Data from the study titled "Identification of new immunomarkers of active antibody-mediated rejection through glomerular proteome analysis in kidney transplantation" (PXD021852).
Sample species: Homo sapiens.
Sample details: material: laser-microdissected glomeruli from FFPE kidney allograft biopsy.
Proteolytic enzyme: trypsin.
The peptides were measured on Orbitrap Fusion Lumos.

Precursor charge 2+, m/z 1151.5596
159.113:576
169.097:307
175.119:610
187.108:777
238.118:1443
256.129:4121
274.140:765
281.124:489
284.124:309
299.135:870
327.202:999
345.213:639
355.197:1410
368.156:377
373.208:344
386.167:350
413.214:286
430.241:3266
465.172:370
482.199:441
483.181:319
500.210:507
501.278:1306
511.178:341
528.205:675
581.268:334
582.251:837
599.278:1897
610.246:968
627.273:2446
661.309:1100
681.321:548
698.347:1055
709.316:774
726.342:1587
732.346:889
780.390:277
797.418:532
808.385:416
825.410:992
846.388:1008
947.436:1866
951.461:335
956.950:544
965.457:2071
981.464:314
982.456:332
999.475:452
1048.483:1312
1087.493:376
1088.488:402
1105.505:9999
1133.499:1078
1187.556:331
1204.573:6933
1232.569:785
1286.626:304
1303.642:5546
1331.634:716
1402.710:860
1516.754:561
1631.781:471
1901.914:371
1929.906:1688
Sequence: VSSVPSNS(fo)NVVVGTTNAC(cam)APSAR
Match confidence: leaning
Alternatives: VSSVPS(fo)NSNVVVGTTNAC(cam)APSAR (doubtful)
Protein: Keratin, type II cuticular Hb6 (KRT86, O43790) | Protein's organism: Homo sapiens
Fragment annotation (best match): 159.11 a2 | 169.10 b2-H2O | 175.12 y1 | 187.11 b2 | 256.13 b3-H2O | 274.14 b3 | 281.12 internal PSN-H2O | 299.14 internal PSN | 345.21 a4 | 355.20 b4-H2O | 373.21 b4 | 413.21 y4-NH3 | 430.24 y4 | 501.28 y5 | 528.21 internal PSNS(fo)N | 627.27 internal PSNS(fo)NV | 661.31 y6 | 732.35 y7 | 846.39 y8 | 947.44 y9 | 956.95 y19-NH3 2+ | 965.46 y19 2+ | 981.46 b10-H2O | 982.46 b10-NH3 | 999.48 b10 | 1048.48 y10 | 1087.49 y11-H2O | 1088.49 y11-NH3 | 1105.51 y11 | 1187.56 y12-NH3 | 1204.57 y12 | 1286.63 y13-NH3 | 1303.64 y13 | 1402.71 y14 | 1516.75 y15 | 1631.78 y16 | 1929.91 y19